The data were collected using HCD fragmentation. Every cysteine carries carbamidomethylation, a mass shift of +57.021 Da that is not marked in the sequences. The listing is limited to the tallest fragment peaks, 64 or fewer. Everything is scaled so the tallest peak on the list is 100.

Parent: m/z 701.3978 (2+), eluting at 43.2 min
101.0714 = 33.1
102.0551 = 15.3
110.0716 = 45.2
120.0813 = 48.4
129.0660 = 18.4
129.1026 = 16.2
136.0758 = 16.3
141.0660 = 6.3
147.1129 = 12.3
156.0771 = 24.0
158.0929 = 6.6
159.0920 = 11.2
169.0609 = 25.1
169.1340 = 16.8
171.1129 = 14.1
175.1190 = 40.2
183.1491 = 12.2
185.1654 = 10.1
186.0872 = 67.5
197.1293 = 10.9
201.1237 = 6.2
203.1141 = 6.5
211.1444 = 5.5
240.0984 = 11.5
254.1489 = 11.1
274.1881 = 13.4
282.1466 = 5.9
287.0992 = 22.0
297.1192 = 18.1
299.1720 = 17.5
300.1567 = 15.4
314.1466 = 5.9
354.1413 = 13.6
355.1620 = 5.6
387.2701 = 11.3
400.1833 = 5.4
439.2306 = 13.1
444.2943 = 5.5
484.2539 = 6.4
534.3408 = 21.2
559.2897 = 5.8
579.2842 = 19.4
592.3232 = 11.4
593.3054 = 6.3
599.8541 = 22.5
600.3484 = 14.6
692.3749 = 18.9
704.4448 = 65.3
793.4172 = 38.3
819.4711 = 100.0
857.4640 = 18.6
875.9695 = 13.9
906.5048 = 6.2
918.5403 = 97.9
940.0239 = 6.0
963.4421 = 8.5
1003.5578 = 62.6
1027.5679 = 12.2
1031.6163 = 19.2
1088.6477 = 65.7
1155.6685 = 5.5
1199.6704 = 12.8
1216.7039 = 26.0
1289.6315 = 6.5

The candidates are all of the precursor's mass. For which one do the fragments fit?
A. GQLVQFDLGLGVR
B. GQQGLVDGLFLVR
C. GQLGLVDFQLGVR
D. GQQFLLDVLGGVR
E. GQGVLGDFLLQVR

Candidate B, GQQGLVDGLFLVR.

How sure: 99%
Matched peaks: {"y(7)": 819.4711, "y(8)": 918.5403, "b(2)": 186.0872, "y(10)": 1088.6477, "y(6)": 704.4448, "immonium F": 120.0813, "y(1)": 175.1190, "immonium Q": 101.0714, "y(11)": 1216.7039, "b(2)-NH3": 169.0609, "y(11)-H2O++": 599.8541, "y(4)": 534.3408, "y(9)": 1031.6163, "b(3)-NH3": 297.1192, "int QGL": 299.1720, "y(11)-NH3++": 600.3484, "int GL": 171.1129, "b(4)-NH3": 354.1413, "y(2)": 274.1881, "y(11)-NH3": 1199.6704, "y(3)": 387.2701, "a(2)": 158.0929, "b(5)": 484.2539, "b(3)": 314.1466}